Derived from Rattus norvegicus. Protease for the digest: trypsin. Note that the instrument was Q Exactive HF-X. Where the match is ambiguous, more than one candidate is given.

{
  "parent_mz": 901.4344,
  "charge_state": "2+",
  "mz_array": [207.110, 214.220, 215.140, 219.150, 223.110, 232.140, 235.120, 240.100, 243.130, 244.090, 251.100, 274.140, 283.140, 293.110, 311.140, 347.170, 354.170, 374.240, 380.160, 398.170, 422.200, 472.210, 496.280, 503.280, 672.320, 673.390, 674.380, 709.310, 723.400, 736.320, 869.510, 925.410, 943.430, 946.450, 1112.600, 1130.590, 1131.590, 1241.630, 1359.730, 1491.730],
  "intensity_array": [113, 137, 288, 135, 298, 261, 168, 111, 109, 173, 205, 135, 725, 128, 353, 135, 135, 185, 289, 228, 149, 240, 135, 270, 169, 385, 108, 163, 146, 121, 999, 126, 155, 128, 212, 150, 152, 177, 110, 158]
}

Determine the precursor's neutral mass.
Multiplying (m/z − 1.00728) by 2 gives a neutral mass of 1800.854 Da.

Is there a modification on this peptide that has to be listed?
Nope.

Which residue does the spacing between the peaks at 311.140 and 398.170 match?
The observed gap, 87.030, agrees with the residue mass of serine (S), 87.032.

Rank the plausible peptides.
FYSYENEPVGIENLK (99%)

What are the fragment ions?
mz,ion
283.140,a2
311.140,b2
374.240,y3
380.160,b3-H2O
398.170,b3
496.280,internal PVGIE
503.280,y4
673.390,y6
869.510,y8
1112.600,y10
1241.630,y11
1491.730,y13